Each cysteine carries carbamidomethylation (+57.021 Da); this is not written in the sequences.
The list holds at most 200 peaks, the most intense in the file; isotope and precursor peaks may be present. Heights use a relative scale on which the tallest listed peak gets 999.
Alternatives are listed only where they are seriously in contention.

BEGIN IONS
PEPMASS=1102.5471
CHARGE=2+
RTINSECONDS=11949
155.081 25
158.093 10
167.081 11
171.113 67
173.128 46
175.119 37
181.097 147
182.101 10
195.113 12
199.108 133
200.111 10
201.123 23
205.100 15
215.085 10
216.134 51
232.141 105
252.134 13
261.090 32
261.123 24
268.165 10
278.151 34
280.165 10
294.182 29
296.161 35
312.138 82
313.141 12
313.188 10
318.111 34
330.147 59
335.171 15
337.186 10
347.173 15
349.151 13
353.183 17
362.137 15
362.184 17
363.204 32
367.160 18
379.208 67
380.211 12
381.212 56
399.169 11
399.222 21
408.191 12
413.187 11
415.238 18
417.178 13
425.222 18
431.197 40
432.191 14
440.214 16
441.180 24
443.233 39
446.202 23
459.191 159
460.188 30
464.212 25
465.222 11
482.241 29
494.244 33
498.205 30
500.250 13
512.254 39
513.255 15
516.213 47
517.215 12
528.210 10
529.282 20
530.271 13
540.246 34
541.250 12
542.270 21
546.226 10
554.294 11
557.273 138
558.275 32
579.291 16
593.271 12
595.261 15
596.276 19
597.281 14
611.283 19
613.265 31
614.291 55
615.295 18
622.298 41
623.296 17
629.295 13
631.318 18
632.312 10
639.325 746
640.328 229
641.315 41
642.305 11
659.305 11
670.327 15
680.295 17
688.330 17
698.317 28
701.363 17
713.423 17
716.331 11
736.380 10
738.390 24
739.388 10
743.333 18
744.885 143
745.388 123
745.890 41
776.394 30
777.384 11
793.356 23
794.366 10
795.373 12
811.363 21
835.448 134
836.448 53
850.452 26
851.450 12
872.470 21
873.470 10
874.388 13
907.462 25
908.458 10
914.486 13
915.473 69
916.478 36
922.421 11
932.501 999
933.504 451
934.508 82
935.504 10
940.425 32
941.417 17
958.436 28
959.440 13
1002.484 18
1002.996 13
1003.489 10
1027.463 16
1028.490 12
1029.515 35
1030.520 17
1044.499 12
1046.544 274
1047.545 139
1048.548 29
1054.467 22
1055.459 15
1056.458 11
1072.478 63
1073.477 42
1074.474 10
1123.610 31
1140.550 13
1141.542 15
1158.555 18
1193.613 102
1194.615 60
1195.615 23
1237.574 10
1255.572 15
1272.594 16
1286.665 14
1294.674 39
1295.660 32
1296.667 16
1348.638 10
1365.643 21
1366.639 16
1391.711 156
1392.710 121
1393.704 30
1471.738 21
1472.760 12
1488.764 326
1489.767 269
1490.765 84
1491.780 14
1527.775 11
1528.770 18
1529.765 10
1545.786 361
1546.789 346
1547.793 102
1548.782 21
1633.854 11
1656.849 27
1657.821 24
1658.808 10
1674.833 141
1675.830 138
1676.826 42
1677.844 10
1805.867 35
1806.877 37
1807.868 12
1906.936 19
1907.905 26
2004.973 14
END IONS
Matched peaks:
175.119	y1 +R
232.141	y2 +G
379.208	y3 +F
542.270	y4 +Y
639.325	y5 +P
738.390	y6 +V
835.448	y7 +P
932.501	y8 +P
1046.544	y9 +N
1193.613	y10 +F
1294.674	y11 +T
1391.711	y12 +P
1488.764	y13 +P
744.885	y13++
1545.786	y14 +G
1674.833	y15 +E
1805.867	y16 +M
1906.936	y17 +T
1002.484	y18++ +P
201.123	b2 +SL
399.222	b4 +PT
530.271	b5 +M
659.305	b6 +E
716.331	b7 +G
1158.555	b11
1272.594	b12 +N
158.093	y1-NH3
362.184	y3-NH3
622.298	y5-NH3
915.473	y8-NH3
1029.515	y9-NH3
1471.738	y13-NH3
736.380	y13-NH3++
1527.775	y14-H2O
1528.770	y14-NH3
1657.821	y15-NH3
280.165	b3-H2O
381.212	b4-H2O
512.254	b5-H2O
698.317	b7-H2O
795.373	b8-H2O
1140.550	b11-H2O
1255.572	b12-NH3
173.128	a2
688.330	a7
155.081	internal GP
171.113	internal PT-CO
181.097	internal PT-H2O
195.113	internal PP
199.108	internal PT
252.134	internal GPP
261.090	internal ME
261.123	internal PY
278.151	internal PPT-H2O
294.182	internal PPV
296.161	internal PPT
312.138	internal PTM-H2O
318.111	internal MEG
330.147	internal PTM
353.183	internal GPPT
362.137	internal TME
408.191	internal PYF
443.233	internal LPTM
459.191	internal PTME
516.213	internal PTMEG
554.294	internal PPVPY
557.273	internal PPTFN
613.265	internal PTMEGP
701.363	internal PPVPYF
182.101	internal PT-H2O isotope
200.111	internal PT isotope
313.141	internal PTM-H2O isotope
380.211	y3 isotope
513.255	b5-H2O isotope
517.215	internal PTMEG isotope
558.275	internal PPTFN isotope
623.296	y5-NH3 isotope
640.328	y5 isotope
739.388	y6 isotope
745.388	y13++ isotope
745.890	y13++ 2nd isotope
836.448	y7 isotope
916.478	y8-NH3 isotope
933.504	y8 isotope
934.508	y8 2nd isotope
935.504	y8 3rd isotope
1030.520	y9-NH3 isotope
1047.545	y9 isotope
1048.548	y9 2nd isotope
1194.615	y10 isotope
1195.615	y10 2nd isotope
1392.710	y12 isotope
1393.704	y12 2nd isotope
1489.767	y13 isotope
1490.765	y13 2nd isotope
1491.780	y13 3rd isotope
1529.765	y14-NH3 isotope
1546.789	y14 isotope
1547.793	y14 2nd isotope
1675.830	y15 isotope
1676.826	y15 2nd isotope
1806.877	y16 isotope
1807.868	y16 2nd isotope
Top candidate: SLPTMEGPPTFNPPVPYFGR, probability 0.99
Formula: C103H150N24O28S | Theoretical neutral mass: 2203.0772 Da | Error: +1.1 ppm | Matched intensity: 82% | Taxon: Homo sapiens | Measured neutral mass: 2203.080 Da | Order taken from the database: S1-L2

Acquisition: In terms of species, the sample is from Homo sapiens. The data were collected using HCD fragmentation.